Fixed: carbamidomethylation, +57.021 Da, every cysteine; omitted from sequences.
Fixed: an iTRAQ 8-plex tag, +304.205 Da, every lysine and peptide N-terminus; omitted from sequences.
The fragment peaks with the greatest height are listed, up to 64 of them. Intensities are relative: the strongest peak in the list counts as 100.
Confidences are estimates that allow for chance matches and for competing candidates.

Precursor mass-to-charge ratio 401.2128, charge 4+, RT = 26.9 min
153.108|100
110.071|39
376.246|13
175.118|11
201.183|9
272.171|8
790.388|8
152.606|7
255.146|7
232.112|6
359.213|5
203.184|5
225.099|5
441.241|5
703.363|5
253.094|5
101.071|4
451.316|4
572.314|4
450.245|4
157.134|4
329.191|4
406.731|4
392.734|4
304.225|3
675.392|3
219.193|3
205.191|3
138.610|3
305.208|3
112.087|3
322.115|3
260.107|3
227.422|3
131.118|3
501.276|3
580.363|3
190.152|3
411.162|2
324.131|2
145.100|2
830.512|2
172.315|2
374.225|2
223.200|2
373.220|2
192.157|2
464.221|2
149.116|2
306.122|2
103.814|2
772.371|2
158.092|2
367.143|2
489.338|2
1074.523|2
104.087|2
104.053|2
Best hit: ALADHSMAQTPR (prob. 99%)
Elemental formula: C60[13C]7H112N21[15N]O21S
Theoretical neutral mass: 1600.8298 Da
Intensity explained: 39%
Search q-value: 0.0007
Measured neutral mass: 1600.822 Da
Stretches of unproven order: A3-D4
Ion assignments: 175.118 y1, 272.171 y2, 373.220 y3, 501.276 y4, 572.314 y5, 703.363 y6, 790.388 y7, 464.221 y8 2+, 376.246 b1, 489.338 b2, 675.392 b4, 406.731 b5 2+, 450.245 b6 2+, 158.092 y1-NH3, 255.146 y2-NH3, 772.371 y7-H2O, 441.241 b6-H2O 2+, 324.131 int(ADH), 411.162 int(ADHS), 101.071 Q immonium, 104.053 M immonium, 110.071 H immonium, 112.087 R-NH3 immonium

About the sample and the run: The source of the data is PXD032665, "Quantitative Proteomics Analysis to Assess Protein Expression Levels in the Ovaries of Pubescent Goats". Sample species: Capra hircus. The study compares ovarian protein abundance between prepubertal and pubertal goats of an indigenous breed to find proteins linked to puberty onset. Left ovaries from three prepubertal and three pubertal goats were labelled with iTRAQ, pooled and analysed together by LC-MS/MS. The sample: strain: Anhui white goat; material: ovary; itraq mix: prepubertal and pubertal ovaries. Proteolytic enzyme: trypsin. Spectra from Q Exactive HF.